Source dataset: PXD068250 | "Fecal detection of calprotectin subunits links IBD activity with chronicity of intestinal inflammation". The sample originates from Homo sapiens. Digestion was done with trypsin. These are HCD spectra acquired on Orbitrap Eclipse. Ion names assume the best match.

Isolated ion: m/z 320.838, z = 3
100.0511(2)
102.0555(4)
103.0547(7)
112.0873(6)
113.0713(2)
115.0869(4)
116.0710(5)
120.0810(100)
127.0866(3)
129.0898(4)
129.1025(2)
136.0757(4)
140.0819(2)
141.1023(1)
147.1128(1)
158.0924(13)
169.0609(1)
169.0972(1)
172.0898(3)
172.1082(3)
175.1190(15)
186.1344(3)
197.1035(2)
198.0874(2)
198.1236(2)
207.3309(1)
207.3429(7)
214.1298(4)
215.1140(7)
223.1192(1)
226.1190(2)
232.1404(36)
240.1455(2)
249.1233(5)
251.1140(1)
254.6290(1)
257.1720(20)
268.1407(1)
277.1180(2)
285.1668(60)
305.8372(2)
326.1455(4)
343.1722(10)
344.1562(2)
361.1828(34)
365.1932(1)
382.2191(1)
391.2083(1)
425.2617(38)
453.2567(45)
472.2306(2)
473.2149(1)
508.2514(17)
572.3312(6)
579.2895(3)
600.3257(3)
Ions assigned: {"175.1190": "y1 +R", "232.1404": "y2 +G", "361.1828": "y3 +E", "508.2514": "y4 +F", "254.6290": "y4(2+)", "579.2895": "y5 +A", "226.1190": "y6(3+) +P", "214.1298": "b1 +[Carbamidomethyl]-R", "285.1668": "b2 +A", "382.2191": "b3 +P", "453.2567": "b4 +A", "600.3257": "b5 +F", "158.0924": "y1-NH3", "215.1140": "y2-NH3", "343.1722": "y3-H2O", "344.1562": "y3-NH3", "172.0898": "y3-H2O(2+)", "268.1407": "b2-NH3", "186.1344": "a1", "257.1720": "a2", "425.2617": "a4", "572.3312": "a5", "141.1023": "AP-CO internal", "169.0972": "AP internal", "249.1233": "FE-CO internal", "277.1180": "FE internal", "102.0555": "imm. E", "112.0873": "imm. R-NH3", "120.0810": "imm. F"}
Sequence: [Carbamidomethyl]-RAPAFEGR (0.80)